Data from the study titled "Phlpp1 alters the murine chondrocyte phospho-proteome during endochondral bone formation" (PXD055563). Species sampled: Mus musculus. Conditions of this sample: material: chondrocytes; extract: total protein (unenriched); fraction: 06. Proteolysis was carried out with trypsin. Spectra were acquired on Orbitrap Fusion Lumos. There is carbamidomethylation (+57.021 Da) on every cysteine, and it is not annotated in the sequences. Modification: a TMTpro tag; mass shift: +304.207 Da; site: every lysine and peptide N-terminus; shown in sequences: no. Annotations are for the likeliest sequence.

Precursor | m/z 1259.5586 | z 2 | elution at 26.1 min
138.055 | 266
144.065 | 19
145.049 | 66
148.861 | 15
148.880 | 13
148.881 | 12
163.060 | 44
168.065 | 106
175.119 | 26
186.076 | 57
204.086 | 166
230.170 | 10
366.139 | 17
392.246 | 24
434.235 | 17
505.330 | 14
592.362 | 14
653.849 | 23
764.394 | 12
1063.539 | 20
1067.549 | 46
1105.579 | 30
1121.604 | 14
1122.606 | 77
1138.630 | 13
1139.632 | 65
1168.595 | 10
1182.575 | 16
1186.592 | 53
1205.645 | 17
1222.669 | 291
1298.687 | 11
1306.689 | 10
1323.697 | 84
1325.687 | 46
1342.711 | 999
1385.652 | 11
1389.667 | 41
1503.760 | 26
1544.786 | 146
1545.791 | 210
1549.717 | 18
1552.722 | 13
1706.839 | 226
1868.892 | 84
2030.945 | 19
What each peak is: 175.119 y1 +R; 434.235 y4 +STA; 392.246 b1 +S; 505.330 b2 +L; 592.362 b3 +S; 138.055 HexNAc fragment oxonium; 144.065 HexNAc fragment oxonium; 168.065 HexNAc-2H2O oxonium; 186.076 HexNAc-H2O oxonium; 204.086 HexNAc oxonium; 366.139 HexHexNAc oxonium; 1139.632 Y0; 1342.711 Y1; 1545.791 Y2
Putative peptide: SLSN[+1378.4757]STAR
Confidence: 0.90
Chemical formula: C92[13C]7H169N15[15N]2O57 | Theoretical neutral mass: 2517.1024 Da | Explained intensity: 57% | Bonds covered: 5 of 7 | From protein: Serpin H1 (Serpinh1, P19324) | Location: 116-123 | Taxon: Mus musculus | Residues whose order the peaks leave open: S5-A7